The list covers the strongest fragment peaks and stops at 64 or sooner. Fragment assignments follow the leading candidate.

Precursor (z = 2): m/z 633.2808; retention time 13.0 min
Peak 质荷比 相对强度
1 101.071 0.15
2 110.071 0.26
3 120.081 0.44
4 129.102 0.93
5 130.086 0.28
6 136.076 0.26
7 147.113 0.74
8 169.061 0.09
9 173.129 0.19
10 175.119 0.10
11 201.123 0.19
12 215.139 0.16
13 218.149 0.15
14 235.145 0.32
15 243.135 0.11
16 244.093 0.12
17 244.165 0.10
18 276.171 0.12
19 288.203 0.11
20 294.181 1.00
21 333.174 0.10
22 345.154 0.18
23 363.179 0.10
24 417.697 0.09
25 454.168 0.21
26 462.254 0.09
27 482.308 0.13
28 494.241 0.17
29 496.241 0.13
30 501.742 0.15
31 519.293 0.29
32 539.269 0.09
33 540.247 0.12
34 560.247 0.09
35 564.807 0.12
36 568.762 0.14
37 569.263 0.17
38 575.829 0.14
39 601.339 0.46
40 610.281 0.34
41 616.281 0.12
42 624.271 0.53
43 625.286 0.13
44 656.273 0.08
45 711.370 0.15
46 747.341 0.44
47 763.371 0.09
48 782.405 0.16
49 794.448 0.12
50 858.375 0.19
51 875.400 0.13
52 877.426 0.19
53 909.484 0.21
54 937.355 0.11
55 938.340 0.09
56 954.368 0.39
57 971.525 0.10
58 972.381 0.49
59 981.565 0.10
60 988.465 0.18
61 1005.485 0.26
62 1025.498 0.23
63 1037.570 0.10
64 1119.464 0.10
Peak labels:
mz,ion
147.113,y1
294.181,y2
496.241,y4
610.281,y5
747.341,y6
875.400,y7
540.247,y9(2+)
568.762,y10(2+)
244.093,b3
656.273,b6
972.381,b9
129.102,y1-H2O
130.086,y1-NH3
276.171,y2-H2O
858.375,y7-NH3
560.247,y10-NH3(2+)
169.061,b2-H2O
954.368,b9-H2O
624.271,precursor-H2O(2+)
454.168,int. HNSD
101.071,immonium Q
110.071,immonium H
120.081,immonium F
569.263,y10(2+) iso1
Top candidate: EGGFQHNSDFK 99%
Calculated monoisotopic mass: 1264.5473 Da
Explained intensity: 55%
Bond coverage: 9 of 10
Protein match: Gliding motility-associated lipoprotein GldJ (Celly_2068, F0REB5)
Residues: 43-53
Taxon: Cellulophaga lytica
Observed mass: 1264.547 Da
Residues whose order the peaks leave open: S8-D9

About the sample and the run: The study's record names Cellulophaga lytica and Pseudosulfitobacter pseudonitzschiae. Sample details: material: cells from agar colonies; medium: RMAR agar (1.2% agar). The proteins were cleaved with trypsin. Measured on Orbitrap Exploris 480 (HCD).